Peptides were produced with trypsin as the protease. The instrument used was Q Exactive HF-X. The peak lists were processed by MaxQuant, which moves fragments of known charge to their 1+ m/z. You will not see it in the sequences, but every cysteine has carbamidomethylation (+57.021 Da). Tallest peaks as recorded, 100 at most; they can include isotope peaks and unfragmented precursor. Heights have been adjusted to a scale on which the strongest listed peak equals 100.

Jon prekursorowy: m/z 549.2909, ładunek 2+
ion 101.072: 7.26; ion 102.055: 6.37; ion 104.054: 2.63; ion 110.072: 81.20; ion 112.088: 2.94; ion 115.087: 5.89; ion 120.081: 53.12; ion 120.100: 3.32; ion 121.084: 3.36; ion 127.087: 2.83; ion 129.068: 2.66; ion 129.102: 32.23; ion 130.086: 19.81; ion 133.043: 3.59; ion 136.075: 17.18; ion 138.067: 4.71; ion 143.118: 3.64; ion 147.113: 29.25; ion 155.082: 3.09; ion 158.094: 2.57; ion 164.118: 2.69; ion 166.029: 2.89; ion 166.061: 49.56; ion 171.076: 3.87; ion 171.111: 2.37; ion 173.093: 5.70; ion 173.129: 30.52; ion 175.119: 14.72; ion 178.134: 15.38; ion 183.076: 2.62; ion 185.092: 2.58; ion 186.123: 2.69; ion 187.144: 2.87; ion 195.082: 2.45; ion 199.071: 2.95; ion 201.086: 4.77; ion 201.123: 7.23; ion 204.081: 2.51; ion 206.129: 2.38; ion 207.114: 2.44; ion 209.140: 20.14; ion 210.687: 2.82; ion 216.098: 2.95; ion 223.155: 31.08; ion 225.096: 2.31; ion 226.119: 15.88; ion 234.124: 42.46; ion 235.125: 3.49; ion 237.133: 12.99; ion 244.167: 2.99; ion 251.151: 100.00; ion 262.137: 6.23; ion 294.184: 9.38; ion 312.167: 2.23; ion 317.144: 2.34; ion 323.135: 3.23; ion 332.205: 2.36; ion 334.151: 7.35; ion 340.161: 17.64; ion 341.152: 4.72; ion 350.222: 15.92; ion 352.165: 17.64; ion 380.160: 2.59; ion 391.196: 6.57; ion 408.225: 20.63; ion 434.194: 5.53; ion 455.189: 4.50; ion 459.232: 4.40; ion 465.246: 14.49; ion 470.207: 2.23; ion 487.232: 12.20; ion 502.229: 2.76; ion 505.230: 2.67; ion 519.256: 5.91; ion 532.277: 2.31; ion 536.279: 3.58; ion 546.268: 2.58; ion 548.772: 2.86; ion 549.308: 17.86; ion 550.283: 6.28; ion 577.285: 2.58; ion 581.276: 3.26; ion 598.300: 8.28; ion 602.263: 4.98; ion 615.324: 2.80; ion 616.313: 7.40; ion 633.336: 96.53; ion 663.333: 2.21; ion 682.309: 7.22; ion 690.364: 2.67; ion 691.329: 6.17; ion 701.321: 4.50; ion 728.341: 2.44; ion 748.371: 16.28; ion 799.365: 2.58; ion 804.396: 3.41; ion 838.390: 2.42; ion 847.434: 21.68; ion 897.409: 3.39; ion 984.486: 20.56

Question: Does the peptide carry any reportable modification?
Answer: Modifications to report: none.

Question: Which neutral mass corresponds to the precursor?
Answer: 1096.567 Da, the result of (m/z minus 1.00728) times 2.

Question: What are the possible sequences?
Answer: LHVDPQNFK
Certainty: confident

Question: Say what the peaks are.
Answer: Q immonium 101.072, H immonium 110.072, F immonium 120.081, F immonium 13C 121.084, y1-18 129.102, y1-17 130.086, y1 147.113, int HV-28 209.140, a2 223.155, int PQ 226.119, int HV 237.133, b2 251.151, y2 294.184, b3-18 332.205, int PQN 340.161, b3 350.222, int HVD 352.165, y3-17 391.196, y3 408.225, int DPQN 455.189, b4 465.246, int PQNF 487.232, y4-17 519.256, y4 536.279, y5-17 616.313, y5 633.336, b6 690.364, y6 748.371, b7 804.396, y7 847.434, y8 984.486

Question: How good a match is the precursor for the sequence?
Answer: Error +0.6 ppm vs. calculated m/z 549.2905.